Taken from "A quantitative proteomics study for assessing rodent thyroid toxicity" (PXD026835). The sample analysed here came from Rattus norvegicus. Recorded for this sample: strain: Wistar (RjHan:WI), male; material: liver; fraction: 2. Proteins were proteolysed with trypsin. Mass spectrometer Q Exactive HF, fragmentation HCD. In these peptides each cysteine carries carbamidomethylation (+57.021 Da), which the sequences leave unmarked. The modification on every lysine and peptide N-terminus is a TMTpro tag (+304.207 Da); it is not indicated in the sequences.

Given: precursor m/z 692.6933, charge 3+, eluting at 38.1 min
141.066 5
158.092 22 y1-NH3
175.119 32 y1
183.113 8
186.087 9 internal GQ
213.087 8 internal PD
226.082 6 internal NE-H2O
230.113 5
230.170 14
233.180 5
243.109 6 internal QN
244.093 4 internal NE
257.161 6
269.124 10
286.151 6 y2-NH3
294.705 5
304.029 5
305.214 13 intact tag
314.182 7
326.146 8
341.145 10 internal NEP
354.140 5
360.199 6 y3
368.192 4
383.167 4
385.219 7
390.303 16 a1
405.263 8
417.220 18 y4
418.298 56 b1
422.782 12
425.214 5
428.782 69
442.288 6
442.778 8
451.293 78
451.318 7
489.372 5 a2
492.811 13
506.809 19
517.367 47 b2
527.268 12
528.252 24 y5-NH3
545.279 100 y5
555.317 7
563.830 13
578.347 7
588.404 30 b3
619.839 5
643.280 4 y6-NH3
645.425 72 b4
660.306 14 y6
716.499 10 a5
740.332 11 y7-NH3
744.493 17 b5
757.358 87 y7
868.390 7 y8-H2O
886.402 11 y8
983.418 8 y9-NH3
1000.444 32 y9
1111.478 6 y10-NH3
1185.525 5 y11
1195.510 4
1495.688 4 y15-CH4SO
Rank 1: LVAGVM[+15.9949]GQNEPDQGGQR
Certainty: highly likely
Close rivals: none found
Modified residues: oxidation on M6
Molecular formula: C79[13C]7H143N25[15N]2O30S
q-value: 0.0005
Organism: Rattus norvegicus